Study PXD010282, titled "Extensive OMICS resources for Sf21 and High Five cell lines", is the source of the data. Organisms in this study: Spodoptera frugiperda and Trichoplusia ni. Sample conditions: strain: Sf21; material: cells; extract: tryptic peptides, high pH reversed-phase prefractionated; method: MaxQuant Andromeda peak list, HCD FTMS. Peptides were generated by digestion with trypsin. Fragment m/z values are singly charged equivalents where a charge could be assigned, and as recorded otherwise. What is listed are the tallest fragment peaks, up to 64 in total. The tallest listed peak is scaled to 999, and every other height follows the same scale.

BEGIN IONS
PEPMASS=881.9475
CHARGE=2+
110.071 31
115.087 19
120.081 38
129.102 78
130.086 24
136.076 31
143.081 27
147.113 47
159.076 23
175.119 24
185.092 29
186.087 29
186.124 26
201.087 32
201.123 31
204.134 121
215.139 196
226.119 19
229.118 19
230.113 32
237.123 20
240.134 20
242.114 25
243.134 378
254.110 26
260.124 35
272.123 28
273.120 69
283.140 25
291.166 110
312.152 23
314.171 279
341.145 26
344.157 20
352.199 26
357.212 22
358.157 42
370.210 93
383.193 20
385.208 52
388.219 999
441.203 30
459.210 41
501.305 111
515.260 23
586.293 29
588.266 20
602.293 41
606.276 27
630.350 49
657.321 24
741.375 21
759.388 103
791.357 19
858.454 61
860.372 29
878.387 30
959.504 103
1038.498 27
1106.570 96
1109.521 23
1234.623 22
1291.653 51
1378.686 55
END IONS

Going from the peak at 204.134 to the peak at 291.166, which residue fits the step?
Here the gap is 87.032, a match for serine (S) with its residue mass of 87.032.

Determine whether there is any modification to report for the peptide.
The answer is no.

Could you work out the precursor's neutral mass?
With 1.00728 as the proton mass, (m/z − 1.00728) × 2 = 1761.880 Da.

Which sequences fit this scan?
LEAASGQFTVEEIPSGK
Conf.: firm

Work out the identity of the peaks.
* 115.087 = internal-AA-CO
* 120.081 = immonium F
* 129.102 = y1-H2O
* 130.086 = y1-NH3
* 143.081 = internal-AA
* 147.113 = y1
* 159.076 = internal-AS
* 185.092 = internal-PS
* 186.087 = internal-GQ
* 186.124 = y2-H2O
* 201.087 = internal-EA
* 201.123 = internal-TV
* 204.134 = y2
* 215.139 = a2
* 229.118 = internal-VE
* 230.113 = internal-AAS
* 242.114 = internal-PSG
* 243.134 = b2
* 272.123 = internal-EAA
* 273.120 = internal-SGQ
* 291.166 = y3
* 314.171 = b3
* 344.157 = internal-ASGQ
* 357.212 = a4
* 370.210 = y4-H2O
* 385.208 = b4
* 388.219 = y4
* 459.210 = internal-TVEE
* 501.305 = y5
* 630.350 = y6
* 657.321 = b7
* 741.375 = y7-H2O
* 759.388 = y7
* 858.454 = y8
* 959.504 = y9
* 1106.570 = y10
* 1234.623 = y11
* 1291.653 = y12
* 1378.686 = y13

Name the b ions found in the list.
b2, b3, b4 and b7.

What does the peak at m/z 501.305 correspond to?
The peak at m/z 501.305 is assigned to y5, which represents the last 5 residues (IPSGK), charge 1+.

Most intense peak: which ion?
m/z 388.219 represents y4, namely the last 4 residues (PSGK), charge 1+.